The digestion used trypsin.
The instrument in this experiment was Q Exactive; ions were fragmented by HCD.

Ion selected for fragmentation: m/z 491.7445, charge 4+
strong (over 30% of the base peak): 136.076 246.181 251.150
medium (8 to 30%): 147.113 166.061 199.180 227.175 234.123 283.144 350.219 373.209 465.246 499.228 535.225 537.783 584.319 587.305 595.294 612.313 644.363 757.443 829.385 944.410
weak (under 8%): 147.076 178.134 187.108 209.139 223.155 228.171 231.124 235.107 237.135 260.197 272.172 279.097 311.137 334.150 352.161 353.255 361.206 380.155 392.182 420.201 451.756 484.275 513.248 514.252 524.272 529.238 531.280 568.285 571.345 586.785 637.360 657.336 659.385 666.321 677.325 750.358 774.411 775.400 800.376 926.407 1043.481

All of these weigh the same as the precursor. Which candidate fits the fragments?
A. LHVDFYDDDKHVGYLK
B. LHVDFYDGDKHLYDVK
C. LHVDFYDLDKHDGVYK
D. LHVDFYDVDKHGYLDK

Option B.

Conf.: 99%
Peaks accounted for: 147.11 y1+, 246.18 y2+, 361.21 y3+, 524.27 y4+, 637.36 y5+, 774.41 y6+, 451.76 y7++, 537.78 y9++, 595.29 y10++, 750.36 y12++, 251.15 b2+, 350.22 b3+, 465.25 b4+, 612.31 b5+, 228.17 y2-H2O+, 586.79 y10-NH3++, 223.16 a2+, 584.32 a5+, 209.14 internal HV-CO, 237.14 internal HV, 279.10 internal YD, 283.14 internal FY-CO, 311.14 internal FY, 352.16 internal HVD, 392.18 internal LYD, 499.23 internal HVDF, 529.24 internal HLYD, 136.08 immonium Y
Further peaks fit a co-eluting peptide: ILILASPEK (2+), giving 227.18 b2+, 373.21 y3+, 531.28 y5+, 644.36 y6+, 757.44 y7+